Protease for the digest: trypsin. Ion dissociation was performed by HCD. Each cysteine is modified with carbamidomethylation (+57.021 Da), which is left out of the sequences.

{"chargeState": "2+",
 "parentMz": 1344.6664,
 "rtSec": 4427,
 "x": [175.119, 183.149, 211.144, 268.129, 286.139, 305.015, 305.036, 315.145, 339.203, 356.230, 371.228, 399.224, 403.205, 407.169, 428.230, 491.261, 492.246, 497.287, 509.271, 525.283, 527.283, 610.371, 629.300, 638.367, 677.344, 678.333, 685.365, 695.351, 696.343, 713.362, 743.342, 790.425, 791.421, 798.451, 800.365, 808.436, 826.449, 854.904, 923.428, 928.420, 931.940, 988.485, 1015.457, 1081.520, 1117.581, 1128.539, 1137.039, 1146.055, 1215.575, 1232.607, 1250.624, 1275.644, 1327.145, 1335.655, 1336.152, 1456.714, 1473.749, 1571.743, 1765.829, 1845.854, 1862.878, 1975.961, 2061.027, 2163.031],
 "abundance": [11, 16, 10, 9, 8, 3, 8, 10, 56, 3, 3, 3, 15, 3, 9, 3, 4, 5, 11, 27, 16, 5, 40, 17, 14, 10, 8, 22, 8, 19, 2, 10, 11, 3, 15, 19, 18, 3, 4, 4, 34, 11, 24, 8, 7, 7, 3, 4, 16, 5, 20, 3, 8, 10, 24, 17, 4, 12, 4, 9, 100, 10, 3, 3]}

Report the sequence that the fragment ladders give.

Precursor record: m/z 1344.6664 | charge 2+ | neutral mass 2687.318 Da.

y ions read from the C-terminal end; the starting point is water plus a proton (19.018):
y1 175.119: +156.101 = R
y3 403.205: +228.086 = possibly M + P, or N + N (order not shown)
y5 629.300: +226.095 = possibly E + P (order not shown)
y6 743.342: +114.042 = N
y7 800.365: +57.023 = G
y8 928.420: +128.055 = Q
y9 1015.457: +87.037 = S
y10 1128.539: +113.082 = L/I
y11 1215.575: +87.036 = S
y13 1456.714: +241.139 = possibly L/I + Q (order not shown)
y14 1571.743: +115.029 = D
y16 1765.829: +194.086 = possibly G + H, or P + P (order not shown)
y17 1862.878: +97.049 = P
y18 1975.961: +113.083 = L/I
Whole peptide (MH+) minus the last y ion: 712.36 = an open gap

Start at 1.007 (a proton) and follow the b series from the N-terminus:
b? 286.139: +285.132 = possibly E + R, or V + W (order not shown)
b? 399.224: +113.085 = L/I
b? 527.283: +128.059 = Q
b? 713.362: +186.079 = W
b? 826.449: +113.087 = L/I
b? 1117.581: +291.132 = possibly Q + Y (order not shown)
b? 1232.607: +115.026 = D
b? 1473.749: +241.142 = possibly L/I + Q (order not shown)

Reading, N- to C-terminus: [285.132 Da]LQWLP[194.086 Da]D[241.142 Da]SLSQGN[226.095 Da][228.086 Da]R (unresolved stretches are given as masses). L is written for L/I.

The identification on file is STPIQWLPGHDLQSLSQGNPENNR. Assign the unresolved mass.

STP weighs 285.132, for the gap of 285.132.
GH weighs 194.080, for the gap of 194.086.
LQ weighs 241.143, for the gap of 241.142.
PE weighs 226.095, for the gap of 226.095.
NN weighs 228.086, for the gap of 228.086.
Calculated mass 2687.305 Da; observed 2687.318 Da.

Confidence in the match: high, 99%
Assigned peaks: 175.12: y1 | 183.15: int. PI-CO | 211.14: int. PI | 268.13: b3-H2O | 286.14: b3 | 315.15: int. QW | 339.20: int. PIQ | 371.23: a4 | 399.22: b4 | 403.21: y3 | 407.17: int. PGHD | 428.23: int. IQW | 509.27: b5-H2O | 525.28: int. PIQW | 527.28: b5 | 629.30: y5 | 638.37: int. PIQWL | 685.37: a6 | 695.35: b6-H2O | 713.36: b6 | 743.34: y6 | 798.45: a7 | 800.37: y7 | 808.44: b7-H2O | 826.45: b7 | 854.90: y15 2+ | 923.43: y17-NH3 2+ | 928.42: y8 | 931.94: y17 2+ | 988.49: y18 2+ | 1015.46: y9 | 1081.52: y19 2+ | 1117.58: b10 | 1128.54: y10 | 1137.04: y20-NH3 2+ | 1215.58: y11 | 1232.61: b11 | 1250.62: y22 2+ | 1335.66: precursor-H2O 2+ | 1336.15: precursor-NH3 2+ | 1456.71: y13 | 1473.75: b13 | 1571.74: y14 | 1765.83: y16 | 1845.85: y17-NH3 | 1862.88: y17 | 1975.96: y18